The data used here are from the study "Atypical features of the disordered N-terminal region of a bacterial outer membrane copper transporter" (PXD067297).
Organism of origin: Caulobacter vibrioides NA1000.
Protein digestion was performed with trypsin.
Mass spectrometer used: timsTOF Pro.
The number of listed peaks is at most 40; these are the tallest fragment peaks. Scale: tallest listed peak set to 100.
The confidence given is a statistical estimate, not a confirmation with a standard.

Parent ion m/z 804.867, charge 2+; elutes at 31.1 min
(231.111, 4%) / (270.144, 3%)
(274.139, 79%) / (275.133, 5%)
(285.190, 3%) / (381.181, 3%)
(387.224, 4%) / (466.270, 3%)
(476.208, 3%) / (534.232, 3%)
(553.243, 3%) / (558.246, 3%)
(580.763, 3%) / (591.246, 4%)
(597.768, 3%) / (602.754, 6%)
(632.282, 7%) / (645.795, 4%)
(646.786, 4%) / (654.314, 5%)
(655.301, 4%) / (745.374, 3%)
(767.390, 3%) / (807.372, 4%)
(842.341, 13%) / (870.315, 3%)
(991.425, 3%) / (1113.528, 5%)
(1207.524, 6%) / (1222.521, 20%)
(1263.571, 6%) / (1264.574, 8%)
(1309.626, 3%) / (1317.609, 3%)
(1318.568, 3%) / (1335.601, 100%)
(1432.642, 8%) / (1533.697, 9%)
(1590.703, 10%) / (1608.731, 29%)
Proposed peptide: AGAFEDNHPPDALPTG
Match probability: 90%
Modified residues: none
Elemental formula: C70H101N19O25
Calculated monoisotopic mass: 1607.7216 Da
Intensity explained: 72%
Cleavages seen: 7 of 15
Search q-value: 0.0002
Species: Caulobacter vibrioides
Specificity: one end was not made by the enzyme
Stretches of unproven order: A1-E5, N7-H8, P9-A12
Assigned peaks: 274.14 is y3, 387.22 is y4, 476.21 is b5, 591.25 is b6, 602.75 is b12-18^2, 767.39 is y8, 842.34 is b8, 1222.52 is b12, 1317.61 is b13-18, 1318.57 is b13-17, 1335.60 is b13, 1432.64 is b14, 1533.70 is b15, 1608.73 is parent